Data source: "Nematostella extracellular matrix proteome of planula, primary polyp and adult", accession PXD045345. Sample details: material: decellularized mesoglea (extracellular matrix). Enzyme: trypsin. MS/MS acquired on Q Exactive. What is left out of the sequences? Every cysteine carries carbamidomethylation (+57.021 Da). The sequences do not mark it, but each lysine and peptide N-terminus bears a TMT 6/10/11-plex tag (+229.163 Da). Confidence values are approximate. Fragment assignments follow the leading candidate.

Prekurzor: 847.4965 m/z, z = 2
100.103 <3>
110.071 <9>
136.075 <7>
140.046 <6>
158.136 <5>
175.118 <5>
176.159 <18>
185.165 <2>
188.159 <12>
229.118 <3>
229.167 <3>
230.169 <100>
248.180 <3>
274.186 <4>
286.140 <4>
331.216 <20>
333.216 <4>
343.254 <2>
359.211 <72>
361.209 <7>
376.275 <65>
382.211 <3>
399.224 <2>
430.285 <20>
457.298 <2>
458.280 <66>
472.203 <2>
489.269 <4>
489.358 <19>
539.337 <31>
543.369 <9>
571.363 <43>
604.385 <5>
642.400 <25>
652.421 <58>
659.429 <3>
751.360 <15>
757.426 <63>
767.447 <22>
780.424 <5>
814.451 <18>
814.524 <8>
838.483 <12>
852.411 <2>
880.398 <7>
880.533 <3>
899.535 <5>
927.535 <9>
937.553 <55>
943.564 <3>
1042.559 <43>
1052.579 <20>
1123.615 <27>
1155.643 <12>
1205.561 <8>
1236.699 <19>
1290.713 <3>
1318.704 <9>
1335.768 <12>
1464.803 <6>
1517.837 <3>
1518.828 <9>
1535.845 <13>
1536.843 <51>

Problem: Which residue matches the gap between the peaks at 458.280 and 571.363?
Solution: Peak-to-peak difference 113.083; matches leucine or isoleucine (L/I), residue mass 113.084.

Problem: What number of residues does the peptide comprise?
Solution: 11 residues long.

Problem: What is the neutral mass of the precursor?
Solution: By the relation M = (m/z − 1.00728) × 2, M is 1692.978 Da.

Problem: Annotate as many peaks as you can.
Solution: {"376.28": "y1+ +K", "539.34": "y2+ +Y", "652.42": "y3+ +L", "767.45": "y4+ +D", "880.53": "y5+ +I", "937.55": "y6+ +G", "1052.58": "y7+ +D", "1123.62": "y8+ +A", "1236.70": "y9+ +I", "1335.77": "y10+ +V", "359.21": "b1+ +E", "458.28": "b2+ +V", "571.36": "b3+ +I", "642.40": "b4+ +A", "757.43": "b5+ +D", "814.45": "b6+ +G", "927.54": "b7+ +I", "1042.56": "b8+ +D", "1155.64": "b9+ +L", "1318.70": "b10+ +Y", "331.22": "a1+", "430.29": "a2+", "543.37": "a3+", "899.54": "a7+", "1290.71": "a10+", "838.48": "p-H2O++", "229.12": "ID internal", "286.14": "DGI internal", "399.22": "VIAD internal", "136.08": "immonium Y", "230.17": "whole tag"}

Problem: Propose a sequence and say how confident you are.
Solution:
- EVIADGIDLYK (99%)

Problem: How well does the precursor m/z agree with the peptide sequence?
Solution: Error +4.8 ppm vs. calculated m/z 847.4925.

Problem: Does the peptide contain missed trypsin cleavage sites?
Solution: No.

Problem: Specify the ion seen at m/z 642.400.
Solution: At m/z 642.400 the ion is b4+, which denotes the first 4 residues (EVIA), charge 1+.